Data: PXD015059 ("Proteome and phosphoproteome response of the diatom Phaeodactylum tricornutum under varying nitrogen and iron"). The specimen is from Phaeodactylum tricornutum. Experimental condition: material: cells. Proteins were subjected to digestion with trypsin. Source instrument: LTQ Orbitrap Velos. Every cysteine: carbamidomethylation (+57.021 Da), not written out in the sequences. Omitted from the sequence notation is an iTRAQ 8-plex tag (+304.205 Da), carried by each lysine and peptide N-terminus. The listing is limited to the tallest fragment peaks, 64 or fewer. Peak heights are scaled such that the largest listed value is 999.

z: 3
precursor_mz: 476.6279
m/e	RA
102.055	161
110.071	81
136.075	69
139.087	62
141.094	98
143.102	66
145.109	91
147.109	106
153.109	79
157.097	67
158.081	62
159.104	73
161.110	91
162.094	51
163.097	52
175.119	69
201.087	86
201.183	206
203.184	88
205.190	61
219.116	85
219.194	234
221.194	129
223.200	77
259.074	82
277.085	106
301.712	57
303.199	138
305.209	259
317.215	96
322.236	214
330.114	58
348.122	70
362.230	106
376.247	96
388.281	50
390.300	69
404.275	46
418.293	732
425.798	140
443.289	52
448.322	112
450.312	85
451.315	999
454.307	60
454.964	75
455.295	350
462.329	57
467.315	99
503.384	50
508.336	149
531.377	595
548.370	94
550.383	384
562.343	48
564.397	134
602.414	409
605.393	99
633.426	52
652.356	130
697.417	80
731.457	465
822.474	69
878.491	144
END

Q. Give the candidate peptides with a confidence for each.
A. LIAEM[+15.9949]VK
Estimated confidence: almost certain, 99%

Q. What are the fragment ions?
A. 102.055 Imm-E, 201.087 internal AE, 259.074 internal EM[+15.9949]-H2O, 277.085 internal EM[+15.9949], 305.209 whole tag, 348.122 internal AEM[+15.9949], 390.300 a1, 418.293 b1, 451.315 y1, 455.295 precursor-CH4SO^3, 503.384 a2, 531.377 b2, 550.383 y2, 602.414 b3, 697.417 y3, 731.457 b4, 878.491 b5

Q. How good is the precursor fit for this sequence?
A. We calculate m/z 476.6299, so the error is -4.2 ppm.

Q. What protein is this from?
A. PDZ domain-containing protein (PTTT1_LOCUS8290, A0A8J9SZZ3), residues 52 to 58.

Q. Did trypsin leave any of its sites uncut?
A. None were missed.

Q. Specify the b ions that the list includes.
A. b1, b2, b3, b4 and b5.